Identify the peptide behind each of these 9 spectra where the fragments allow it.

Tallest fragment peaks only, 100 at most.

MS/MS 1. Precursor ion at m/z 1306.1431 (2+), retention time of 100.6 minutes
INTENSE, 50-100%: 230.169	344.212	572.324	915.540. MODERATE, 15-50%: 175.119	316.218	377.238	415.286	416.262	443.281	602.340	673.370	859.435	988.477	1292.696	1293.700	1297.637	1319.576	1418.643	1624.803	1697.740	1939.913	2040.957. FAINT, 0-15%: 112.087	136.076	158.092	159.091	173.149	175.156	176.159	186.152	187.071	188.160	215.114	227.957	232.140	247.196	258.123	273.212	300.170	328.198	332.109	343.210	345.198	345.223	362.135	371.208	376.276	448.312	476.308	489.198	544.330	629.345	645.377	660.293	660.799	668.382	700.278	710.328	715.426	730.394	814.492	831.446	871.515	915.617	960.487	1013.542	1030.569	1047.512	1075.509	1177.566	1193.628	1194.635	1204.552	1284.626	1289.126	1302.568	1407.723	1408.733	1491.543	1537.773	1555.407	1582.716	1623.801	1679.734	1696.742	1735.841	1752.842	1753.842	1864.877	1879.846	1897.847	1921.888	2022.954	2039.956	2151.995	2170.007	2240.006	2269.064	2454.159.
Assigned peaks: -
Leading candidate: not identified

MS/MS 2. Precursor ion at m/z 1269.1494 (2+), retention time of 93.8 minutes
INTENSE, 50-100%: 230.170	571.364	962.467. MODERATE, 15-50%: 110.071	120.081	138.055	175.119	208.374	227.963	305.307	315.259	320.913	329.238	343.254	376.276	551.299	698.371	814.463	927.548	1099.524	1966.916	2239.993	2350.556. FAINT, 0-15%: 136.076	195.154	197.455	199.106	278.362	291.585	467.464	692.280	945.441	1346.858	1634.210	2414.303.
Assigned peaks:
175.119 y1+ +R
962.467 y8+
1099.524 y9+ +H
343.254 b1+ +[+229.1629]-L
571.364 b3+ +ID
814.463 b5+ +WG
927.548 b6+ +L
945.441 y8-NH3+
315.259 a1+
110.071 imm(H)
120.081 imm(F)
136.076 imm(Y)
230.170 whole tag
Leading candidate: [+229.1629]-LIDWGLAEFYHPGQEYNVR picked at isotope +1 (90%)
Order taken from the database: I2-D3, W4-G5, A7-Y10, P12-V18

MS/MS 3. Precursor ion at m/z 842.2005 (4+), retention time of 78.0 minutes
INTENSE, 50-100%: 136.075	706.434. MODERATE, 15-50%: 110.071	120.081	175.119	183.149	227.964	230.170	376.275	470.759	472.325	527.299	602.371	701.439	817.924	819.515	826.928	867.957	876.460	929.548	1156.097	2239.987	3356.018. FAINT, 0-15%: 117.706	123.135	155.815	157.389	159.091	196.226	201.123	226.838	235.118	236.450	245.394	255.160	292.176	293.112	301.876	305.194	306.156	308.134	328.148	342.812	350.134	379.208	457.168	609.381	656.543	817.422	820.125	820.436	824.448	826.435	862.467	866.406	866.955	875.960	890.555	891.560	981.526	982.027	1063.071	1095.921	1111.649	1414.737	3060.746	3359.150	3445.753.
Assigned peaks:
175.119 y1+ +R
472.325 y4+ +AIL
609.381 y5+ +H
305.194 y5++
706.434 y6+ +P
819.515 y7+ +L
890.555 y8+ +A
602.371 b4+
701.439 b5+ +V
929.548 b7+ +LD
875.960 b16-H2O++
306.156 int(PHA)
350.134 int(YEG)
110.071 imm(H)
120.081 imm(F)
136.075 imm(Y)
230.170 whole tag
876.460 b16-H2O++ isotope
891.560 y8+ isotope
Leading candidate: [+229.1629]-TTGIVLDSGDGVSHTVPIYEGFALPHAILR picked at isotope +1 (90%)
Order taken from the database: T1-I4, L6-D7, S8-F22, A27-L29

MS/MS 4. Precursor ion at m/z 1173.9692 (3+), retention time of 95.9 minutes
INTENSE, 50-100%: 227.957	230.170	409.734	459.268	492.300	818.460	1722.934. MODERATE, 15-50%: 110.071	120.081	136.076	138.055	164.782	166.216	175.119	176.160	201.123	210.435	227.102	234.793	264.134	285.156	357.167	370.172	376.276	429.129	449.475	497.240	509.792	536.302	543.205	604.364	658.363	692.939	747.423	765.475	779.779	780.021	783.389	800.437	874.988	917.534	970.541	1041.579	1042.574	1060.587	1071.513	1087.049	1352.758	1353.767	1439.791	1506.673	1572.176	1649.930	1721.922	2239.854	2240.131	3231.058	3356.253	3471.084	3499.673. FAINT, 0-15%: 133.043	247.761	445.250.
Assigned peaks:
175.119 y1+ +R
445.250 y5+
658.363 y8+ +AAA
800.437 y10+ +AA
970.541 y12+ +AV
1041.579 y13+ +A
1352.758 y16+ +PTI
1439.791 y17+ +S
1721.922 y20+ +PAN
492.300 b2+ +[+229.1629]-YV
747.423 b5+ +PSA
818.460 b6+ +A
917.534 b7+ +V
285.156 int(AAAA)
370.172 int(PANS)
136.076 imm(Y)
230.170 whole tag
1042.574 y13+ isotope
1353.767 y16+ isotope
1722.934 y20+ isotope
Leading candidate: [+229.1629]-YVPSAAVTSSLVQYTPANSPTIAAVAAAAAAAAGR picked at isotope +2 (90%)
Order taken from the database: Y1-V2, P3-A5, T8-T15, P16-N18, P20-I22, A24-V25, A31-G34

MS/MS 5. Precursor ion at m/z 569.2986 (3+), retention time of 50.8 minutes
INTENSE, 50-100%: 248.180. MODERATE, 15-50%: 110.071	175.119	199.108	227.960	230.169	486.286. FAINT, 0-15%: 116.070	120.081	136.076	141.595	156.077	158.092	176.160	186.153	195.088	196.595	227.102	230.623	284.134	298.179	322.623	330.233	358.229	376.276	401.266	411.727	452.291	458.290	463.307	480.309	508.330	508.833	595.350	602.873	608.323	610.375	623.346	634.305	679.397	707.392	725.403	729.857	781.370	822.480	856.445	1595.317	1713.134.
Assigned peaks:
376.276 y1+ +K[+229.1629]
463.307 y2+ +S
610.375 y3+ +F
725.403 y4+ +D
856.445 y5+ +M
358.229 b1+ +[+229.1629]-Q
486.286 b2+ +Q
623.346 b3+ +H
707.392 y4-H2O+
330.233 a1+
458.290 a2+
595.350 a3+
110.071 imm(H)
120.081 imm(F)
230.169 whole tag
Leading candidate: [+229.1629]-QQHPEMDFSK[+229.1629] picked at isotope +1 (99%)
Order taken from the database: P4-E5

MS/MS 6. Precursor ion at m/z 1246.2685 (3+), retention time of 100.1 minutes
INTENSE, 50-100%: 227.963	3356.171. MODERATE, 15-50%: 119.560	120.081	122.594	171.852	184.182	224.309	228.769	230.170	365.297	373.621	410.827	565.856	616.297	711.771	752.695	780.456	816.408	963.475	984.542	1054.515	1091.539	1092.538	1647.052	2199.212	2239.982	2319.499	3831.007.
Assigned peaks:
984.542 y6+
616.297 b3+ +[+229.1629]-C[+57.0215]PE
816.408 b5+ +SL
963.475 b6+ +F
1091.539 b7+ +Q
120.081 imm(F)
230.170 whole tag
1092.538 b7+ isotope
Leading candidate: [+229.1629]-C[+57.0215]PESLFQPSFLGM[+15.9949]ESC[+57.0215]GIHETVYNSIMK[+229.1629] picked at isotope +1 (45%); alternatively [+229.1629]-C[+57.0215]PESLFQP[+15.9949]SFLGMESC[+57.0215]GIHETVYNSIMK[+229.1629] picked at isotope +1 (5%); alternatively [+229.1629]-C[+57.0215]PESLFQPSFLGMESC[+57.0215]GIHETVYNSIM[+15.9949]K[+229.1629] picked at isotope +1 (5%); alternatively another sequence or form (45%)

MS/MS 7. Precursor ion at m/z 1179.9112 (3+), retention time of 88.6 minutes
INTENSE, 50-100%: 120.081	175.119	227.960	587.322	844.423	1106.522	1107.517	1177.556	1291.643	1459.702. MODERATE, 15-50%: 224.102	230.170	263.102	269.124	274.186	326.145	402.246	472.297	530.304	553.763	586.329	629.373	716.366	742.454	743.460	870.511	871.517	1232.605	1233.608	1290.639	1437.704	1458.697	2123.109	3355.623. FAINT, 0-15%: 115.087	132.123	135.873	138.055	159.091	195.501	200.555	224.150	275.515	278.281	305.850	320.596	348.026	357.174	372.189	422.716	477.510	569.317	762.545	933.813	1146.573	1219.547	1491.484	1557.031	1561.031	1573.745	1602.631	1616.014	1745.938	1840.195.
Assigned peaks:
175.119 y1+ +R
274.186 y2+ +V
402.246 y3+ +Q
530.304 y4+ +Q
629.373 y5+ +V
742.454 y6+ +I
870.511 y7+ +Q
1232.605 y10+ +SC[+57.0215]D
1458.697 y12+ +PE
472.297 b2+ +[+229.1629]-LE
587.322 b3+ +D
716.366 b4+ +E
844.423 b5+ +Q
1106.522 b7+ +FD
1177.556 b8+ +A
1290.639 b9+ +L
1437.704 b10+ +F
569.317 b3-H2O+
263.102 int(FD)
269.124 int(NGP)
326.145 int(NGPG)
357.174 int(DQI)
372.189 int(LSNG)
120.081 imm(F)
230.170 whole tag
743.460 y6+ isotope
871.517 y7+ isotope
1107.517 b7+ isotope
1233.608 y10+ isotope
1291.643 b9+ isotope
1459.702 y12+ isotope
Leading candidate: [+229.1629]-LEDEQFDALFLSNGPGNPESC[+57.0215]DQIVQQVR picked at isotope +3 (90%); alternatively [+229.1629]-LEDEQFDALFLSN[+0.9840]GPGNPESC[+57.0215]DQIVQQVR picked at isotope +2 (5%)
Order taken from the database: L1-E2, F6-D7, L11-N17, P18-E19, S20-D22

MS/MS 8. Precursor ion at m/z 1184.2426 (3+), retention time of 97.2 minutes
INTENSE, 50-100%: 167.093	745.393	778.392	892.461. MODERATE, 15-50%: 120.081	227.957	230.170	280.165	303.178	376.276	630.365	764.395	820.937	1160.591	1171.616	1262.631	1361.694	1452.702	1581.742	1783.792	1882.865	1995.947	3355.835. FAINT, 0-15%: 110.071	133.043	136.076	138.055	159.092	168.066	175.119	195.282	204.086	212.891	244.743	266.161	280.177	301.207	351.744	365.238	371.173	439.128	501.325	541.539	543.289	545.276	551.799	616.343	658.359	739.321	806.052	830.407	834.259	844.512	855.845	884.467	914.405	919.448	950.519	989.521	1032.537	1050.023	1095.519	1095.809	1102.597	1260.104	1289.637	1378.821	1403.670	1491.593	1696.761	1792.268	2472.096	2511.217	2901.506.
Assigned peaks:
175.119 y1+ +R
303.178 y3+ +AG
616.343 y6+ +ALE
919.448 y9+ +SSE
1032.537 y10+ +L
1160.591 y11+ +Q
1289.637 y12+ +E
1452.702 y13+ +Y
1581.742 y14+ +E
1696.761 y15+ +D
1783.792 y16+ +S
1882.865 y17+ +V
1995.947 y18+ +L
1095.519 y19++ +H[+57.0215]
301.207 b1+ +[+229.1629]-A
501.325 b3+ +TV
630.365 b4+ +E
745.393 b5+ +D
892.461 b6+ +F
989.521 b7+ +P
1102.597 b8+ +L
1262.631 b9+ +C[+57.0215]
1361.694 b10+ +V
778.392 b11++ +H[+57.0215]
884.467 b13++ +LV
1050.023 b16++ +SDE
1260.104 b19++ +YEQ
1403.670 b22++ +LSS
371.173 int(PLC[+57.0215])
110.071 imm(H)
120.081 imm(F)
133.043 imm(C(cam))
136.076 imm(Y)
230.170 whole tag
Leading candidate: [+229.1629]-ATVEDFPLC[+57.0215]VH[+57.0215]LVSDEYEQLSSEALEAGR (90%)
Precursor mass error: -2.2 ppm | Order taken from the database: T2-V3, A24-E26, A27-G28

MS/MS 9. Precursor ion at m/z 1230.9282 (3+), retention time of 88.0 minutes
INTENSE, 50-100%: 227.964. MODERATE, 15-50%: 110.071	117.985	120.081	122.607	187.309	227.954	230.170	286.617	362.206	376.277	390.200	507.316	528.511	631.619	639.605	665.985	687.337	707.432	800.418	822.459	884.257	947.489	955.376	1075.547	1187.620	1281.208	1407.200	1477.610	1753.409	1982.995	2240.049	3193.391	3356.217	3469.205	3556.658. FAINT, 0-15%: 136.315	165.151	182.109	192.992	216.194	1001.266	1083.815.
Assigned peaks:
376.277 y1+ +K[+229.1629]
507.316 y2+ +M
707.432 y4+ +SI
822.459 y5+ +N[+0.9840]
1187.620 y8+ +TTY
390.200 b1+ +[+229.1629]-C[+57.0215]
687.337 b4+ +PEA
800.418 b5+ +L
947.489 b6+ +F
1075.547 b7+ +Q
362.206 a1+
110.071 imm(H)
120.081 imm(F)
230.170 whole tag
Leading candidate: [+229.1629]-C[+57.0215]PEALFQPSFLGMEAC[+57.0215]GIHETTYN[+0.9840]SIMK[+229.1629] (90%)
Precursor mass error: -0.4 ppm | Order taken from the database: P2-A4, P8-E20, T21-Y23, S25-I26

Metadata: The sample derives from Drosophila melanogaster. The study asks how the Cul4-DDB1 substrate receptor BRWD3 controls H3K4 methylation in Drosophila. Anti-HA immunoprecipitates from embryos expressing BRWD3-HA and from Oregon-R control embryos (three biological replicates each) were TMT-labelled, pooled and analysed together to find BRWD3 interactors. Sample conditions: material: embryos; time: 18-24 h after egg laying; extract: anti-HA immunoprecipitation; mixed conditions: BRWD3-HA IP and Oregon-R control IP, 3 replicates each. The proteins had been digested by trypsin. Data were collected with HCD fragmentation on Orbitrap Fusion.